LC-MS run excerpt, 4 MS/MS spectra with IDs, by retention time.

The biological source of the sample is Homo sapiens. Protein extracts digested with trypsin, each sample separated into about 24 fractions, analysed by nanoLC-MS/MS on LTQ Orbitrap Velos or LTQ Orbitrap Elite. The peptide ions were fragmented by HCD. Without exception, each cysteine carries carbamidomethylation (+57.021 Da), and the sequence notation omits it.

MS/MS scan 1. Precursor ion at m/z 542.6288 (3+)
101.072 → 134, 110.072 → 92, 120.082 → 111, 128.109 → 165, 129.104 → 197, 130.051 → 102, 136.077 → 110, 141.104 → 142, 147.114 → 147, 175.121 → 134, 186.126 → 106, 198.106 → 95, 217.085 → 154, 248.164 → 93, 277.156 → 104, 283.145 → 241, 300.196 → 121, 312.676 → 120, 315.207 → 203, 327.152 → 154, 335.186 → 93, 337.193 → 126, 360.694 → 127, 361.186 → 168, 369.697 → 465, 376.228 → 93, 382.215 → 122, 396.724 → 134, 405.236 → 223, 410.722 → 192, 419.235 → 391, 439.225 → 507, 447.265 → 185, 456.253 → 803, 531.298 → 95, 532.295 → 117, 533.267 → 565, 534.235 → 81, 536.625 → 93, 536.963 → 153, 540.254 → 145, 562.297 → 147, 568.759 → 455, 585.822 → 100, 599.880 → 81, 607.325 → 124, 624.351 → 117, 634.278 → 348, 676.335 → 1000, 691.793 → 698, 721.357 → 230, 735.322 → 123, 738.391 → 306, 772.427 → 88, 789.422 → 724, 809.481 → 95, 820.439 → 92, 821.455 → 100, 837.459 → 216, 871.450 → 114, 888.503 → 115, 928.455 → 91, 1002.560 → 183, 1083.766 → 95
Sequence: [+43.0058]-RQKPANVLNDAQTK - very high, 98%
Modifications: carbamylation on the N-terminus | Molecular formula: C67H116N24O23 | Taxon: Homo sapiens
Assignments: 101.07 (Q immonium); 129.10 (y1-H2O); 147.11 (y1); 248.16 (y2); 360.69 (b6-H2O++); 361.19 (b6-NH3++); 369.70 (b6++); 410.72 (b7-NH3++); 419.24 (b7++); 447.27 (y4); 536.63 (precursor-H2O+++); 536.96 (precursor-NH3+++); 607.33 (b5-NH3); 624.35 (b5); 676.34 (y6); 738.39 (b6); 789.42 (y7); 820.44 (b7-NH3); 837.46 (b7); 871.45 (y8-NH3)

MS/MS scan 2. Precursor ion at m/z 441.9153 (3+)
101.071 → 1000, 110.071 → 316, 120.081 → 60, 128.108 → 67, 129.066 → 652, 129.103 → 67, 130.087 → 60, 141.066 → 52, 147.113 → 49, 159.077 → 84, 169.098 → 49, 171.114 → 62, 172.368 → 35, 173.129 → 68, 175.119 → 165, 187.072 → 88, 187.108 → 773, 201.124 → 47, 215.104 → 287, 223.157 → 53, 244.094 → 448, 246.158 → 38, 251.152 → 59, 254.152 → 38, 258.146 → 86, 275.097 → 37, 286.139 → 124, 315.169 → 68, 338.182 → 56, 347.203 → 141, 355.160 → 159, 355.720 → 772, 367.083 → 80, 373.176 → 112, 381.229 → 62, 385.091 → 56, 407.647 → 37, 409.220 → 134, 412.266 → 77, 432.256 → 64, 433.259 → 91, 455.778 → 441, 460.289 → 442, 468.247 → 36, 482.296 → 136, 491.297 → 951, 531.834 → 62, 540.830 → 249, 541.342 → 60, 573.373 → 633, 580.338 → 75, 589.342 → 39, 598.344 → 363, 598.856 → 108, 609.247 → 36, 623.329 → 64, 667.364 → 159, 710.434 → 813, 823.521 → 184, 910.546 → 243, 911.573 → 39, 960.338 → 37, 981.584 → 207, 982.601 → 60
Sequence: GADVASIHLLTAR - high, 90%
Modifications: none | Molecular formula: C57H98N18O18 | Taxon: Homo sapiens
Assignments: 101.07 (a2); 110.07 (H immonium); 129.07 (b2); 141.07 (AS-H2O internal); 159.08 (AS internal); 171.11 (VA internal); 173.13 (SI-CO internal); 175.12 (y1); 187.07 (AD internal); 187.11 (DV-CO internal); 201.12 (SI internal); 215.10 (DV internal); 223.16 (IH-CO internal); 244.09 (b3); 246.16 (y2); 251.15 (IH internal); 258.15 (VAS internal); 286.14 (ADV internal); 338.18 (SIH internal); 347.20 (y3); 355.72 (y6++); 373.18 (DVAS internal); 409.22 (ASIH internal); 412.27 (y7++); 455.78 (y8++); 460.29 (y4); 482.30 (y9-H2O++); 491.30 (y9++); 540.83 (y10++); 573.37 (y5); 589.34 (y11-H2O++); 598.34 (y11++); 710.43 (y6); 823.52 (y7); 910.55 (y8); 981.58 (y9)

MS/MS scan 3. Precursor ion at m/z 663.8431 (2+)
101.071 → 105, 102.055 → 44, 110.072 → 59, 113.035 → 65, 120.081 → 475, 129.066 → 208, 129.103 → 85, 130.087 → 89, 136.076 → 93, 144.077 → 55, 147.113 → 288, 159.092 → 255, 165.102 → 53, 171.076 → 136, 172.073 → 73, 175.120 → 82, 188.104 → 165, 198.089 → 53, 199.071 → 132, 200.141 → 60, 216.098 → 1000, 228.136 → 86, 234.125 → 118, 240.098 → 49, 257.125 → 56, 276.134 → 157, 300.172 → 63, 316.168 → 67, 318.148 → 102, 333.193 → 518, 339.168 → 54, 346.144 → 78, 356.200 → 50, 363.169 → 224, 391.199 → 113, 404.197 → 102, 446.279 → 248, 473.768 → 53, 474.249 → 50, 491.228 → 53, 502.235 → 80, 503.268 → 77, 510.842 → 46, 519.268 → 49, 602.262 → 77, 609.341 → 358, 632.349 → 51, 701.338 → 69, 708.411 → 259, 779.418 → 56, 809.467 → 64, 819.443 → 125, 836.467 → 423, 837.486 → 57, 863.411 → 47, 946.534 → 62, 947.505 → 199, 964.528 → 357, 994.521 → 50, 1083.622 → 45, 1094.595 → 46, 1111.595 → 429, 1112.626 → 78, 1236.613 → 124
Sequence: TNFQQVYLWK - very high, 99%
Modifications: none | Molecular formula: C64H91N15O16 | Taxon: Homo sapiens
Assignments: 101.07 (Q immonium); 120.08 (F immonium); 129.10 (y1-H2O); 130.09 (y1-NH3); 136.08 (Y immonium); 147.11 (y1); 159.09 (W immonium); 188.10 (a2); 198.09 (b2-H2O); 199.07 (b2-NH3); 200.14 (QV-CO internal); 216.10 (b2); 228.14 (QV internal); 257.13 (QQ internal); 276.13 (FQ internal); 300.17 (LW internal); 316.17 (y2-NH3); 333.19 (y2); 346.14 (b3-NH3); 363.17 (b3); 391.20 (QVY internal); 404.20 (FQQ internal); 446.28 (y3); 491.23 (b4); 602.26 (b5-NH3); 609.34 (y4); 708.41 (y5); 819.44 (y6-NH3); 836.47 (y6); 863.41 (b7-H2O); 947.51 (y7-NH3); 964.53 (y7); 1111.60 (y8)

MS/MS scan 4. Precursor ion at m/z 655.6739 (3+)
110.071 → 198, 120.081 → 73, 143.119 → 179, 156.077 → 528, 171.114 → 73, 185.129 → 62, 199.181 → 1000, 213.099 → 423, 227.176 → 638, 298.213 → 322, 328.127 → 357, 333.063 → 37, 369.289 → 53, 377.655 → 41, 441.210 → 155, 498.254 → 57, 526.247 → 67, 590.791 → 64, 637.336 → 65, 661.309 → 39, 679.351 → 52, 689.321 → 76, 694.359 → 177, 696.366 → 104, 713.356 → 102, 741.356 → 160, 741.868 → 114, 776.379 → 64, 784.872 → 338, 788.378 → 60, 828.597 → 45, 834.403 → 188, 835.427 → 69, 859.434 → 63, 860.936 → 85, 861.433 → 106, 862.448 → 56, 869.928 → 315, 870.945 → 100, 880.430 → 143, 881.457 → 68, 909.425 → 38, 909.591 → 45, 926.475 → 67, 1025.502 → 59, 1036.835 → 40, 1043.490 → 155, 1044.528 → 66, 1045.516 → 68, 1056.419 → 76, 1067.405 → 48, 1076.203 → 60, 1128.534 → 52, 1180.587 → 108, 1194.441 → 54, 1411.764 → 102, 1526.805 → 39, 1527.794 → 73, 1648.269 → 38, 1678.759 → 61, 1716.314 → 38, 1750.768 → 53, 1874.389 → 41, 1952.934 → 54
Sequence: LLAVSGPFHYWGPVIDGH - very high, 99%
Modifications: none | Molecular formula: C95H133N23O23 | Taxon: Homo sapiens
Assignments: 110.07 (H immonium); 120.08 (F immonium); 143.12 (AV-CO internal); 156.08 (y1); 171.11 (AV internal); 185.13 (LA internal); 199.18 (a2); 213.10 (y2); 227.18 (b2); 298.21 (b3); 328.13 (y3); 441.21 (y4); 590.79 (y10++); 637.34 (y6); 694.36 (y7); 741.36 (y13++); 784.87 (y14++); 834.40 (y15++); 869.93 (y16++); 880.43 (y8); 926.48 (y17++); 1025.50 (y9-H2O); 1043.49 (y9)